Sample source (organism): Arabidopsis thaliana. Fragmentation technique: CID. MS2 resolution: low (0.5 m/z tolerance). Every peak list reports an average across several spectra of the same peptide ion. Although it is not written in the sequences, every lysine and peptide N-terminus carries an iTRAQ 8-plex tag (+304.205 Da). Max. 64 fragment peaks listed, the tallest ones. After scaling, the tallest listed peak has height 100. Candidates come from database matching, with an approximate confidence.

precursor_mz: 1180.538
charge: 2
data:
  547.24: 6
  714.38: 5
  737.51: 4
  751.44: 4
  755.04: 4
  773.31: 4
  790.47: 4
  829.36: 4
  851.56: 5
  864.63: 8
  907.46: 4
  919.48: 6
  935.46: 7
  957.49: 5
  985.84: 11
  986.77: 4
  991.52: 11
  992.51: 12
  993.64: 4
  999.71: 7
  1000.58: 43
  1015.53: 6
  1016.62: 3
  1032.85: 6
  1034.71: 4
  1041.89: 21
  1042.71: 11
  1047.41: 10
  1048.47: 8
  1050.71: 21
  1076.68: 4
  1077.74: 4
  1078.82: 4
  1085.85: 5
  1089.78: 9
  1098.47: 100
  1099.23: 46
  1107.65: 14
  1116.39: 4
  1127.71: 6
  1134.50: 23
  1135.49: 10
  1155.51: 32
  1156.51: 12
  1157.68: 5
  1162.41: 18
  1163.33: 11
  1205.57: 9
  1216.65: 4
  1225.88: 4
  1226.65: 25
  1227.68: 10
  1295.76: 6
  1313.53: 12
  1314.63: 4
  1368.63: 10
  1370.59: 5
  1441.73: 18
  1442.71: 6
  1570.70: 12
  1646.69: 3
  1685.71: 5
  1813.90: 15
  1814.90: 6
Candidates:
* M[+15.9949]VYDYYASGAEDQWTLQ (confidence 99%)
Modified residues: oxidation on M1 | Bond coverage: 11 of 16
Peak annotations:
547.24: y4
714.38: b3
773.31: y6-17
790.47: y6
829.36: b4
919.48: y7
992.51: b5
993.64: b5 13C
1047.41: y9
1048.47: y9 13C
1134.50: y10
1135.49: y10 13C
1155.51: b6
1156.51: b6 13C
1205.57: y11
1226.65: b7
1227.68: b7 13C
1313.53: b8
1314.63: b8 13C
1368.63: y12
1370.59: b9
1441.73: b10
1442.71: b10 13C
1570.70: b11
1646.69: y14
1685.71: b12
1813.90: b13
1814.90: b13 13C